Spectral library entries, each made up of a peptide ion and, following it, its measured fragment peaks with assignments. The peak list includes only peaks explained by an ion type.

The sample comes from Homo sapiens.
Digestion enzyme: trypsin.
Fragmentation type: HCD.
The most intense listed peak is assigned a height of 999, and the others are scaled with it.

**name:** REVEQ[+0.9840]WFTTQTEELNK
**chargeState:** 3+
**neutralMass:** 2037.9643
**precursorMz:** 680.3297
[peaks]
120.081; 834 immonium F
129.102; 231 y1-H2O
130.086; 106 y1-NH3
147.113; 91 y1
159.091; 498 immonium W
185.092; 133 internal TT-H2O
203.103; 84 internal TT
212.104; 36 internal TQ-H2O
230.114; 86 internal TQ
231.096; 66 internal TE
244.131; 64 y2-NH3
249.123; 33 b4-NH3 2+
259.093; 74 internal EQ[+0.9840]
261.156; 256 y2
357.176; 60 internal ELN
360.141; 94 internal TEE
374.242; 134 y3
385.220; 70 b3
415.195; 60 b6 2+
422.215; 76 y7-H2O 2+
473.230; 65 y8-NH3 2+
485.273; 29 y4-H2O
497.236; 26 b4-NH3
503.281; 117 y4
514.260; 271 b4
539.259; 109 b8 2+
615.308; 159 a5
626.282; 26 b5-NH3
632.325; 142 y5
643.303; 972 b5
733.371; 447 y6
801.390; 196 a6
812.366; 26 b6-NH3
829.383; 999 b6
843.429; 91 y7-H2O
844.404; 182 y7-NH3
861.426; 175 y7
944.472; 28 y8-H2O
948.450; 238 a7
962.479; 238 y8
976.450; 454 b7
1045.516; 61 y9-H2O
1046.504; 29 y9-NH3
1059.483; 134 b8-H2O
1063.523; 227 y9
1077.497; 120 b8
Estimated probability: 99%